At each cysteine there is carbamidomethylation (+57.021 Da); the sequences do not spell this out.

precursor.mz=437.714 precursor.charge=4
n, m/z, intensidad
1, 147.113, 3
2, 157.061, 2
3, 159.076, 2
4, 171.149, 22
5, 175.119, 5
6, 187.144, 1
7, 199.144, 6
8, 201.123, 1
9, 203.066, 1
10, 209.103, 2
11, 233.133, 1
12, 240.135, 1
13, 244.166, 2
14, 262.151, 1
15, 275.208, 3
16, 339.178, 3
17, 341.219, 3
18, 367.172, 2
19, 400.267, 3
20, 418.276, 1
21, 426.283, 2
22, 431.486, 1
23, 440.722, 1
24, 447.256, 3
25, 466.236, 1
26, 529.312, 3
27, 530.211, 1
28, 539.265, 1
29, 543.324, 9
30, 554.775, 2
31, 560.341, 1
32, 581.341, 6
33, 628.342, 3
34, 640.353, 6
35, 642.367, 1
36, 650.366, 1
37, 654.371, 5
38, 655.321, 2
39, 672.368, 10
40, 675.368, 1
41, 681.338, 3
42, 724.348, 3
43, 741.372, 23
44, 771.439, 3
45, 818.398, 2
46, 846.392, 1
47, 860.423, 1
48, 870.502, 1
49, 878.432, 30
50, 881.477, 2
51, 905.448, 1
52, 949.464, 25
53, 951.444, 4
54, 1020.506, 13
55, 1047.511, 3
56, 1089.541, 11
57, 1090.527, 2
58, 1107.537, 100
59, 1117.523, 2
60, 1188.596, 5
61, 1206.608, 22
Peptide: SDQEAKPSTEDLGDKK
Posterior probability: 90%
Modifications: none
Formula: C71H118N20O31
Theoretical neutral mass: 1746.8272 Da
Matched intensity: 6%
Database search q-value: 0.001
Neutral mass: 1746.827 Da
Matched peaks:
- y10, 1089.541
- y4, 447.256
- y2, 275.208
- y1, 147.113
- y6, 675.368
- b2, 203.066
- y5, 560.341

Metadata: Species of origin: Mus musculus. The sample was digested using trypsin. The mass spectrometer used for acquisition was Q Exactive HF.